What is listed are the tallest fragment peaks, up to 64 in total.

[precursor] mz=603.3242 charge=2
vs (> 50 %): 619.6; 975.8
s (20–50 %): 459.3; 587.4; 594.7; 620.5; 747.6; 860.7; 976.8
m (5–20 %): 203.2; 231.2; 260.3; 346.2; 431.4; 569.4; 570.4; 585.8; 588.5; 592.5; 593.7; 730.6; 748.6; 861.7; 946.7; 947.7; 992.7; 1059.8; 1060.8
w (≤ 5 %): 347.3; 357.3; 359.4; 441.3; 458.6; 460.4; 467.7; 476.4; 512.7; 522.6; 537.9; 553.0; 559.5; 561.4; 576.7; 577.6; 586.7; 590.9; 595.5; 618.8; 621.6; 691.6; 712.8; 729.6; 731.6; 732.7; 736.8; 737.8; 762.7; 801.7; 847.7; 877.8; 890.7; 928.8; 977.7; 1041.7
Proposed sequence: TEDLQPYVLK, probability 0.99
Molecular formula: C55H88N12O18; Precursor mass error: -0.1 ppm; Measured neutral mass: 1204.634 Da
Ions assigned: 203.2 -> a2, 231.2 -> b2, 260.3 -> y2, 346.2 -> b3, 359.4 -> y3, 431.4 -> a4, 441.3 -> b4-H2O, 459.3 -> b4, 460.4 -> b4 iso1, 522.6 -> y4, 553.0 -> y9^2+, 559.5 -> a5, 569.4 -> b5-H2O, 587.4 -> b5, 588.5 -> b5 iso1, 594.7 -> prec-H2O^2+, 619.6 -> y5, 620.5 -> y5 iso1, 729.6 -> y6-H2O, 730.6 -> y6-NH3, 731.6 -> y6-NH3 iso1, 747.6 -> y6, 748.6 -> y6 iso1, 847.7 -> b7, 860.7 -> y7, 861.7 -> y7 iso1, 946.7 -> b8, 947.7 -> b8 iso1, 975.8 -> y8, 976.8 -> y8 iso1, 1041.7 -> b9-H2O, 1059.8 -> b9, 1060.8 -> b9 iso1

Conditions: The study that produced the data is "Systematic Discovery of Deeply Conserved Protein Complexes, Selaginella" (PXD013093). The sample was sourced from Selaginella moellendorffii. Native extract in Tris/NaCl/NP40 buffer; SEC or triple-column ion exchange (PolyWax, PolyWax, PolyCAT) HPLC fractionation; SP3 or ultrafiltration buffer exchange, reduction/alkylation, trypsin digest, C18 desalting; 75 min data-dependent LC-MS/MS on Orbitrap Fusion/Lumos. The sample: run type: fraction series; material: green tissue; extract: native protein extract, size exclusion chromatography; fraction: SEC fraction 23. Proteolysis: trypsin. Note that the instrument was Orbitrap Fusion Lumos. Fragment tolerance: 0.5 m/z.